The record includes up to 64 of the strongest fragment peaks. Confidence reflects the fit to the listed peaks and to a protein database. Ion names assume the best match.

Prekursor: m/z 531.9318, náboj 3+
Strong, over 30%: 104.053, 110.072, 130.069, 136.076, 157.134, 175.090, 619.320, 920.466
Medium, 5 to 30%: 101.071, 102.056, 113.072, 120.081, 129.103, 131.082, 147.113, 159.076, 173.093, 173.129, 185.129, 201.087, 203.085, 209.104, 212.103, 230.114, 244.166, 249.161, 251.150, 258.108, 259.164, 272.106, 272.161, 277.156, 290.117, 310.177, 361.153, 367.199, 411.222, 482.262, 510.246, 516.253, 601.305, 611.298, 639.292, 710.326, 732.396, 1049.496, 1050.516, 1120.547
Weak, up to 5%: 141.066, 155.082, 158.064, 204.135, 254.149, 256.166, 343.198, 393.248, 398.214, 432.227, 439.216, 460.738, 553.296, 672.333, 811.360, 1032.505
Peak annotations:
- 147.113: y1 +K
- 310.177: y2 +Y
- 411.222: y3 +T
- 482.262: y4 +A
- 619.320: y5 +H
- 732.396: y6 +L
- 432.227: y7^2 +M
- 920.466: y8 +G
- 460.738: y8^2
- 1049.496: y9 +E
- 1120.547: y10 +A
- 203.085: b2 +MA
- 290.117: b3 +S
- 361.153: b4 +A
- 129.103: y1-H2O
- 601.305: y5-H2O
- 516.253: y9-H2O^2
- 272.106: b3-H2O
- 175.090: a2
- 131.082: internal AS-CO
- 141.066: internal AS-H2O
- 155.082: internal AT-H2O
- 157.134: internal AI-CO
- 159.076: internal AS
- 173.093: internal AT
- 185.129: internal AI
- 201.087: internal AE
- 209.104: internal HA
- 212.103: internal ASA-H2O
- 230.114: internal ASA
- 251.150: internal LH
- 254.149: internal SAI-H2O
- 256.166: internal AIA
- 258.108: internal AEG
- 272.161: internal SAI
- 343.198: internal ASAI
- 439.216: internal GMLH
- 102.056: imm(E)
- 104.053: imm(M)
- 110.072: imm(H)
- 136.076: imm(Y)
Ranking:
#1 MASAIAEGMLHATYK [99%]
Molecular formula: C69H112N18O21S2 | Bond coverage: 13 of 14 | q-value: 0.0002 | Observed mass: 1592.774 Da | Order taken from the database: M1-A2

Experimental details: The peptides come from proteins digested with trypsin. Measured on Q Exactive.